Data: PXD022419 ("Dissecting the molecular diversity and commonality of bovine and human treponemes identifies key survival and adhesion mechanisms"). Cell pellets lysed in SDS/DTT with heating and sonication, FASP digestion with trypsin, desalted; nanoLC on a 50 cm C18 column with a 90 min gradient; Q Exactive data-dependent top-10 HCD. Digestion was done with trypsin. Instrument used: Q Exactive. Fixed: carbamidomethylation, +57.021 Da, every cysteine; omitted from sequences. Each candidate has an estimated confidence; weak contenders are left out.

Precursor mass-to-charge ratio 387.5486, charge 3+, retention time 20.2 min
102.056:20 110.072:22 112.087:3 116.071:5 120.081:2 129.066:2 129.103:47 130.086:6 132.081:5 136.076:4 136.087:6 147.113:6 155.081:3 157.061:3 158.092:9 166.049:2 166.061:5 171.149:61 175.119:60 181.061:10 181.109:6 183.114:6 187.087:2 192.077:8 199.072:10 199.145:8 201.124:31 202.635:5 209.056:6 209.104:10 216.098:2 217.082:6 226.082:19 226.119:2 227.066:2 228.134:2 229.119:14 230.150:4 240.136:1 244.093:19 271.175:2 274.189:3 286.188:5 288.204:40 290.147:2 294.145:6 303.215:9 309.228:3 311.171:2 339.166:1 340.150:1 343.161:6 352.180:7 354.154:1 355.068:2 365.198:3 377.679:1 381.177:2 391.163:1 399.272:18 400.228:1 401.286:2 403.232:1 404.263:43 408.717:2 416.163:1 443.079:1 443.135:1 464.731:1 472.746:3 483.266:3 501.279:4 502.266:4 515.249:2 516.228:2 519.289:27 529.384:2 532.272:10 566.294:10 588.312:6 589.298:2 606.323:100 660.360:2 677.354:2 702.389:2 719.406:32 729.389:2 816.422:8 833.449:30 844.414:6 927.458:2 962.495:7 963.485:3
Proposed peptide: VVENLSDTKR [firm, 99%]
Elemental formula: C48H85N15O18
Mass error: +3.7 ppm
Intensity explained: 64%
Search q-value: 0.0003
Neutral mass: 1159.624 Da
Order not shown by the fragments: none
Peak assignments:
mz,ion
175.12,y1
303.22,y2
404.26,y3
202.64,y3²⁺
519.29,y4
606.32,y5
719.41,y6
833.45,y7
962.50,y8
199.15,b2
158.09,y1-NH3
286.19,y2-NH3
501.28,y4-H2O
502.27,y4-NH3
588.31,y5-H2O
589.30,y5-NH3
816.42,y7-NH3
408.72,y7-NH3²⁺
472.75,y8-H2O²⁺
171.15,a2
183.11,int. LS-H2O
199.07,int. DT-H2O
201.12,int. LS
216.10,int. EN-CO
217.08,int. DT
226.08,int. EN-H2O
228.13,int. NL
229.12,int. VE
230.15,int. TK
244.09,int. EN
343.16,int. VEN
102.06,immonium E
112.09,immonium R-NH3